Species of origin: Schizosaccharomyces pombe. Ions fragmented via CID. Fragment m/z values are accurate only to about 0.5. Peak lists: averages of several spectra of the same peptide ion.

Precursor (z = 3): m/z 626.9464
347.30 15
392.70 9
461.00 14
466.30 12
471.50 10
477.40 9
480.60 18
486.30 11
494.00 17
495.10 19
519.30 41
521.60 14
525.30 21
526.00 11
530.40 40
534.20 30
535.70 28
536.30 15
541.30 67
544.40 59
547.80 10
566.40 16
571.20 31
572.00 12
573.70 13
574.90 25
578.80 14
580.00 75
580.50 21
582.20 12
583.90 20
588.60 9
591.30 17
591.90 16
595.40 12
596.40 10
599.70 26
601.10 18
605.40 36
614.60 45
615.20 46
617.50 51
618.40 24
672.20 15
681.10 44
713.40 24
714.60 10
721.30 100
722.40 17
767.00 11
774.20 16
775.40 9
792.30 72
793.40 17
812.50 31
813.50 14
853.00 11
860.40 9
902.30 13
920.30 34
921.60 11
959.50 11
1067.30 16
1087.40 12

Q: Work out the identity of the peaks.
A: 347.30 is y3 +GDR, 519.30 is y5 +GD, 721.30 is y7 +SD, 792.30 is y8 +A, 920.30 is y10 +GA, 461.00 is y10(2+), 534.20 is y11(2+) +M[Oxidation], 583.90 is y12(2+) +V, 486.30 is b4, 713.40 is b6 +NI, 812.50 is b7 +V, 959.50 is b8 +M[Oxidation], 544.40 is b10(2+) +GA, 580.00 is b11(2+) +A, 681.10 is b13(2+) +SD, 767.00 is b15(2+) +GD, 853.00 is b17(2+) +GD, 714.60 is b6 isotope, 722.40 is y7 isotope, 793.40 is y8 isotope, 813.50 is b7 isotope

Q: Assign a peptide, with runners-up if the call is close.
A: VDRDNIVM[Oxidation]GAASDGDGDR [almost certain]

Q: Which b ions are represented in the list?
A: b4, b6, b7, b8, b10, b11, b13, b15 and b17.

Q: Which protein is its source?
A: Phosphoglucomutase (SPBC32F12.10, O74374), residues 266 to 283.

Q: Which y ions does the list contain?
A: y3, y5, y7, y8, y10, y11 and y12.